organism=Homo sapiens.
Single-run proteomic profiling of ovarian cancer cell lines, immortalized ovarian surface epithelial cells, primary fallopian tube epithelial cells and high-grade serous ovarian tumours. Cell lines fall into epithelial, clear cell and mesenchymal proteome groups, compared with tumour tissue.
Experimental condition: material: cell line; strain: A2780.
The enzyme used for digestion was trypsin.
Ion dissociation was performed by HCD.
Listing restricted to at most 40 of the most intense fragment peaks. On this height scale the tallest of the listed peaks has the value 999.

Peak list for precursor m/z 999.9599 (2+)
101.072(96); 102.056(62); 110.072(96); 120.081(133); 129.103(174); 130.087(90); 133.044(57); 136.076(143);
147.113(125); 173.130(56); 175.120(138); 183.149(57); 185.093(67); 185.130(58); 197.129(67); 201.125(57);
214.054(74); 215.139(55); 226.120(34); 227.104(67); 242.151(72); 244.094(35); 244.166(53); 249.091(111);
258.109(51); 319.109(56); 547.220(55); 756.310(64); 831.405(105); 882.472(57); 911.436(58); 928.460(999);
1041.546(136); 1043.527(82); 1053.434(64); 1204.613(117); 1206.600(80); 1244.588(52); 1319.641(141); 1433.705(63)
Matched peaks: 175.120 is y(1)+ +R | 831.405 is y(7)+ | 928.460 is y(8)+ +P | 1041.546 is y(9)+ +L | 1204.613 is y(10)+ +Y | 1319.641 is y(11)+ +D | 249.091 is b(2)+ +TM(+15.99) | 911.436 is y(8)-NH3+ | 185.093 is b(2)-CH4SO+ | 1053.434 is b(9)-H2O+ | 197.129 is int. TL-H2O | 215.139 is int. TL | 227.104 is int. PE | 319.109 is int. C(+57.02)GT | 102.056 is imm E | 133.044 is imm C(cam) | 136.076 is imm Y
Candidate sequences: {"TM(+15.99)C(+57.02)GTLDYLPPEMIEGR": "90%"}
Modifications: oxidation on M2 and carbamidomethylation on C3
Calculated monoisotopic mass: 1997.8897 Da
Error: +7.8 ppm
Bond coverage: 7 of 16
Order not fixed by the main ion series: T1-M2, C3-L6, P11-G16